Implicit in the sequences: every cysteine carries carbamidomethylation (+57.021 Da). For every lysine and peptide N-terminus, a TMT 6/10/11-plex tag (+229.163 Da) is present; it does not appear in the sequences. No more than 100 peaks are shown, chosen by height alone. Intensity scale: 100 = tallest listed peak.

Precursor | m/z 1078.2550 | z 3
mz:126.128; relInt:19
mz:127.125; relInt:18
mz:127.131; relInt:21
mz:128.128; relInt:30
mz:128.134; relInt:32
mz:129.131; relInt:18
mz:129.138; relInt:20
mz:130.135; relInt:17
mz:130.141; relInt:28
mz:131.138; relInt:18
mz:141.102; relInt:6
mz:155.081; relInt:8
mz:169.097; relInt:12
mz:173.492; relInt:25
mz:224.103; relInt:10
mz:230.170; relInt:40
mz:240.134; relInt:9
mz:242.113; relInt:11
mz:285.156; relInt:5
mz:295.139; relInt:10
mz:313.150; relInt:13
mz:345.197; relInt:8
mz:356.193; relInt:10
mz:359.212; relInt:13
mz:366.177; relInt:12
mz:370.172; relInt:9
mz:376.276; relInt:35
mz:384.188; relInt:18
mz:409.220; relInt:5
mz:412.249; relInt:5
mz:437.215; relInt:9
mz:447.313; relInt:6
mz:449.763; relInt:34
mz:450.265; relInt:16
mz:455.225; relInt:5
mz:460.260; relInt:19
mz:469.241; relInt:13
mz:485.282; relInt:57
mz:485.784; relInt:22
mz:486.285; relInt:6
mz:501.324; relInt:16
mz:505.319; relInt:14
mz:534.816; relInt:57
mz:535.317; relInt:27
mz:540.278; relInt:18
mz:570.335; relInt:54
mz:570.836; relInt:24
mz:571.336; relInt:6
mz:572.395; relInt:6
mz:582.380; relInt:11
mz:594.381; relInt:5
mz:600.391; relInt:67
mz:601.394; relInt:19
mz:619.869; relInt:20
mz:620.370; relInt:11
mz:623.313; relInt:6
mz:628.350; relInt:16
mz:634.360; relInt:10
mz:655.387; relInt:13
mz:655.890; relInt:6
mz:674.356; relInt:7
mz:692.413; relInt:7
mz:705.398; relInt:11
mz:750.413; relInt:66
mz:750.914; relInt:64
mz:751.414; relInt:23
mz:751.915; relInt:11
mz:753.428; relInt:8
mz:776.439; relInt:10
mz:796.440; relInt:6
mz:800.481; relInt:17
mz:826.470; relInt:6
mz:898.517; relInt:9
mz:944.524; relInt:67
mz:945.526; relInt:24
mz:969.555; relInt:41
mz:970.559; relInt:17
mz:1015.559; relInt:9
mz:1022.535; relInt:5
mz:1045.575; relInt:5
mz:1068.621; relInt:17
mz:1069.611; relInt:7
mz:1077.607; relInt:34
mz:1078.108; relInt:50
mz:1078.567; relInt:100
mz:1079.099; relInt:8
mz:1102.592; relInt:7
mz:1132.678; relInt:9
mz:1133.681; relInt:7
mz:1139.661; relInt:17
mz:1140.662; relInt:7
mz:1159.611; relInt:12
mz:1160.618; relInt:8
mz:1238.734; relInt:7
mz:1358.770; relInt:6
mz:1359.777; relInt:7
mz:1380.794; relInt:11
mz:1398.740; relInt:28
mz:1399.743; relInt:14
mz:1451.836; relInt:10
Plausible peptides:
1) LASVPSGGAVAVAAAPGSAAPAAGSAPAAAEEK (prob. 99%)
Mods: only the fixed ones | Formula: C135[13C]8H236N36[15N]2O46 | Calculated monoisotopic mass: 3231.7505 Da | Bonds covered: 19 of 32 | Observed mass: 3231.743 Da | Stretches of unproven order: L1-S3, P5-G8, P16-A20, P21-A23, P27-A28
Fragment annotation: 376.276 y1+, 505.319 y2+, 634.360 y3+, 705.398 y4+, 776.439 y5+, 944.524 y7+, 1015.559 y8+, 1102.592 y9+, 1159.611 y10+, 1398.740 y13+, 501.324 b3+, 600.391 b4+, 898.517 b8+, 969.555 b9+, 1068.621 b10+, 1139.661 b11+, 1238.734 b12+, 1380.794 b14+, 1451.836 b15+, 582.380 b4-H2O+, 572.395 a4+, 224.103 int(PSG-H2O), 240.134 int(AAP), 242.113 int(PSG), 285.156 int(GGAV), 313.150 int(APGS), 370.172 int(PSGGA), 384.188 int(PGSAA), 455.225 int(PAAGSA), 469.241 int(PSGGAV), 230.170 tag ion, 126.128 reporter ion, 127.125 reporter ion, 127.131 reporter ion, 128.128 reporter ion, 128.134 reporter ion, 129.131 reporter ion, 129.138 reporter ion, 130.135 reporter ion, 130.141 reporter ion, 131.138 reporter ion, 601.394 b4+ 13C, 945.526 y7+ 13C, 970.559 b9+ 13C, 1140.662 b11+ 13C, 1160.618 y10+ 13C, 1399.743 y13+ 13C

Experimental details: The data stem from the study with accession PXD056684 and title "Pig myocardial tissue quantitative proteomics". Origin (species): Sus scrofa domesticus. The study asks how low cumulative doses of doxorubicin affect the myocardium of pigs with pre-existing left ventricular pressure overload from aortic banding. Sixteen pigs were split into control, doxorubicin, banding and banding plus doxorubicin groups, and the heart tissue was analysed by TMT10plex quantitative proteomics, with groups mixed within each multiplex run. Sample conditions: strain: Large White; material: myocardial tissue. Protease: trypsin. Instrument and fragmentation method: Orbitrap Fusion, HCD.